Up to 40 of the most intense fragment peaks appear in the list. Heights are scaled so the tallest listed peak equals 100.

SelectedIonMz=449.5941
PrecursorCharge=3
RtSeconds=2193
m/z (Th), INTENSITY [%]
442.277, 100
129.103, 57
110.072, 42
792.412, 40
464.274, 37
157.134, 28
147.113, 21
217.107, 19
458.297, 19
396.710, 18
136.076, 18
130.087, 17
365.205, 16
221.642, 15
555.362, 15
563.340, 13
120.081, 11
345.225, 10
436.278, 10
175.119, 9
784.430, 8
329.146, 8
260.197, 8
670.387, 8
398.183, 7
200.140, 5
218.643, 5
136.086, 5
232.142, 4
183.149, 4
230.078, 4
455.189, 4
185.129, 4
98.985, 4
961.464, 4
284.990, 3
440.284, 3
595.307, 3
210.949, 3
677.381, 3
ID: RHAVVNDLPLGR
Certainty: 0.99
Other contenders: none
Molecular formula: C58H99N21O16; Precursor error: +1.9 ppm; Backbone bonds with an ion: 9 of 11; Protein's organism: Helicobacter pylori; Measured neutral mass: 1345.760 Da
Annotated peaks:
y4	442.277
immonium H	110.072
b7	792.412
b4	464.274
b7²⁺	396.710
b3	365.205
y4²⁺	221.642
y5	555.362
b5	563.340
y3	345.225
a4	436.278
y1	175.119
y7	784.430
internal-VND	329.146
y6	670.387
y2	232.142
internal-ND	230.078
b6	677.381

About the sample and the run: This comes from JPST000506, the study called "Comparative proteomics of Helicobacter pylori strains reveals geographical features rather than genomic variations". The proteins were cleaved with trypsin.